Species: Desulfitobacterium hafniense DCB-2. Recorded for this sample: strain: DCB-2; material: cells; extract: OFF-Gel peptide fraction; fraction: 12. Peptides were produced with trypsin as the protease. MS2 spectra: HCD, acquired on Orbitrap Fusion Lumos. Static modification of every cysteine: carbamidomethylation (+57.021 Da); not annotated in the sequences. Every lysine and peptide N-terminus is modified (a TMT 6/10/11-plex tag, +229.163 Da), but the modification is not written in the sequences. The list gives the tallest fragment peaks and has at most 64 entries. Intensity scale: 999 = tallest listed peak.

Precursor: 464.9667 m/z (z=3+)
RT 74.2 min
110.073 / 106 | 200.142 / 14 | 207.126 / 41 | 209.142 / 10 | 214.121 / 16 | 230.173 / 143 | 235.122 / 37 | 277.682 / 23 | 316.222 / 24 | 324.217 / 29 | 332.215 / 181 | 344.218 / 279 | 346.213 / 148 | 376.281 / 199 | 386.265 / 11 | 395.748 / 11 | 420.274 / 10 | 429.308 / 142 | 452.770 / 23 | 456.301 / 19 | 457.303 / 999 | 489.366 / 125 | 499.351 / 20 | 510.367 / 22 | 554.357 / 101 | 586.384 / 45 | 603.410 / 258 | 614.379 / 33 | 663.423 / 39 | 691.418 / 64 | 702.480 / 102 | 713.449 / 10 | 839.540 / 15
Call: NLPHVNLK
Probability: 99%
Other possibilities: none close
Modified residues: only the fixed ones
Chemical formula: C58[13C]8H111N15[15N]2O15
Mass error: +9.2 ppm
Explained intensity: 89%
Bond coverage: 7 of 7
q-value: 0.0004
Protein match: Pyridoxal phosphate homeostasis protein (Dhaf_4047, B8FT41)
Observed mass: 1391.878 Da
Order taken from the database: none
Peaks accounted for: 110.07 is immonium H, 207.13 is int(PH-CO), 214.12 is int(VN), 230.17 is whole tag, 235.12 is int(PH), 316.22 is a1, 344.22 is b1, 346.21 is b4++, 376.28 is y1, 395.75 is b5++, 420.27 is y5++, 429.31 is a2, 452.77 is b6++, 457.30 is b2, 489.37 is y2, 554.36 is b3, 586.38 is y3-NH3, 603.41 is y3, 663.42 is a4, 691.42 is b4, 702.48 is y4, 839.54 is y5